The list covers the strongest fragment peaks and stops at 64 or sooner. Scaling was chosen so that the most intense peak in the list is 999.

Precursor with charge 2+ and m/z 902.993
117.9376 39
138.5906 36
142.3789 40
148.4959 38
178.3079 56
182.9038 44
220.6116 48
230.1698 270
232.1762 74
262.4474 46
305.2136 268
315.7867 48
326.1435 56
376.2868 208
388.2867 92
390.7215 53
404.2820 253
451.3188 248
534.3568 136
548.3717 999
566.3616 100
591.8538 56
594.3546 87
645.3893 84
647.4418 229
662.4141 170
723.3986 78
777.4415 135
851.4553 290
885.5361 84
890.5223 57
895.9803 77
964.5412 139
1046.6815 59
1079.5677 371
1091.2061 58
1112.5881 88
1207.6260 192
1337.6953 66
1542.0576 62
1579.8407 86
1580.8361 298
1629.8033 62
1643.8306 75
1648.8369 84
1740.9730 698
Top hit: [+304.2071]-VW[+3.9949]EQIDQM[+15.9949]K[+304.2071] - 0.90
Modified residues: a TMTpro tag on the N-terminus, oxidation to kynurenine on W2, oxidation on M8 and a TMTpro tag on K9
Calculated monoisotopic mass: 1803.9686 Da
Explained intensity: 41%
Bonds covered: 8 of 8
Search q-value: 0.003
From protein: Cytoplasmic dynein 1 heavy chain 1 (Dync1h1, Q9JHU4)
Position in protein: 1337-1345
Observed mass: 1803.971 Da
Stretches of unproven order: none
Marked peaks:
* 451.3188 = y1
* 404.2820 = b1
* 594.3546 = b2
* 723.3986 = b3
* 851.4553 = b4
* 964.5412 = b5
* 1079.5677 = b6
* 1207.6260 = b7
* 534.3568 = y2-CH4SO
* 662.4141 = y3-CH4SO
* 777.4415 = y4-CH4SO
* 890.5223 = y5-CH4SO
* 1337.6953 = y8-CH4SO
* 376.2868 = a1
* 566.3616 = a2
* 305.2136 = intact tag

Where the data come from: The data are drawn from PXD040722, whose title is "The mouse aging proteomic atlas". Material from Mus musculus was analysed. Conditions of this sample: strain: C57BL/6J; genotype: wild type; mixed in run: ages 6, 15, 24 and 30 months. Digestion of the proteins employed trypsin. Which instrument? Orbitrap Fusion Lumos.